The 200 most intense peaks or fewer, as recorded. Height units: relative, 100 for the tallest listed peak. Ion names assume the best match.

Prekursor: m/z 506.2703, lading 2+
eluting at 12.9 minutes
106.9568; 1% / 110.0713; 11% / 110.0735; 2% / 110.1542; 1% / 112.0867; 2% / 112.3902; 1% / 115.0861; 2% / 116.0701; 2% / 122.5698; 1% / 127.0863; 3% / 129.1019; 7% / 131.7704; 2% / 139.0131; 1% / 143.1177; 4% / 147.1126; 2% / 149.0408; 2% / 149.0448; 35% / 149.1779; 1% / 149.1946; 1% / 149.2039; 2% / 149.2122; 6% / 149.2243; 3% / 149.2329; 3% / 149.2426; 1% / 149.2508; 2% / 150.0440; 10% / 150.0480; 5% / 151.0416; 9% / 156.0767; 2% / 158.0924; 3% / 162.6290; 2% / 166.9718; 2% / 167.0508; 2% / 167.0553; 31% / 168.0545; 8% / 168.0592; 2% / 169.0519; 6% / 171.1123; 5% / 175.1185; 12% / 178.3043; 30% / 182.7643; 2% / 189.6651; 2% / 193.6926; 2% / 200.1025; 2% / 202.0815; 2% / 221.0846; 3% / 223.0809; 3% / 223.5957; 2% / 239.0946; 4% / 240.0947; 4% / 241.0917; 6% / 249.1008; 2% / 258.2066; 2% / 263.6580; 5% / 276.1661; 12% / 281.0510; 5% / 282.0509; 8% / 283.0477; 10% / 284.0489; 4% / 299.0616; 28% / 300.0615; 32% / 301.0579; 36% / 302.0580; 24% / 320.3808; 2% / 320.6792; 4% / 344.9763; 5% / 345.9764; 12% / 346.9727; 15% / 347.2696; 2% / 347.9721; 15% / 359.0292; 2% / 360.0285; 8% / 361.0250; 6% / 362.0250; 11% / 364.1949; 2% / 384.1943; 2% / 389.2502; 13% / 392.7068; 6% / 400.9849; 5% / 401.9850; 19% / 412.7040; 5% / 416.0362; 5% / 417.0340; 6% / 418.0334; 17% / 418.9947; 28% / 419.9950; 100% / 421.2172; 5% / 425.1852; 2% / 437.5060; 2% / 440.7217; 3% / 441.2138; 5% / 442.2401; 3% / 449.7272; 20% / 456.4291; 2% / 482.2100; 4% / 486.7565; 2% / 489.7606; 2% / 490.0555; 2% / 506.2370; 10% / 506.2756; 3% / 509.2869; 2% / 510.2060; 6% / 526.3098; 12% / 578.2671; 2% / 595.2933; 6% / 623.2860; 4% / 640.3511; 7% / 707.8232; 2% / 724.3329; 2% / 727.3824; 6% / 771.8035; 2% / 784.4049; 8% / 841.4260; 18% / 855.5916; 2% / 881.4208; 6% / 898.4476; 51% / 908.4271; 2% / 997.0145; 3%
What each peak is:
175.1185  y1+ +R
276.1661  y2+ +T
389.2502  y3+ +I
526.3098  y4+ +H
640.3511  y5+ +N
320.6792  y5++
727.3824  y6+ +S
364.1949  y6++
784.4049  y7+ +G
392.7068  y7++
841.4260  y8+ +G
421.2172  y8++
898.4476  y9+ +G
449.7272  y9++
171.1123  b2+ +LG
623.2860  b7+
158.0924  y1-NH3+
509.2869  y4-NH3+
384.1943  y7-NH3++
412.7040  y8-NH3++
881.4208  y9-NH3+
440.7217  y9-H2O++
441.2138  y9-NH3++
143.1177  a2+
595.2933  a7+
202.0815  internal-GGS
110.0713  imm. H
112.0867  imm. R-NH3
Leading candidate: LGGGSNHITR - 0.99
PTMs: none
Formula: C41H70N16O14
Theoretical neutral mass: 1010.5257 Da
Backbone bonds with an ion: 9 of 9
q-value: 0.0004
Precursor neutral mass: 1010.526 Da
Order not shown by the fragments: none

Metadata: Source organism: Scylla paramamosain. Proteins were subjected to digestion with trypsin. Which instrument and fragmentation? Orbitrap Fusion Lumos and HCD.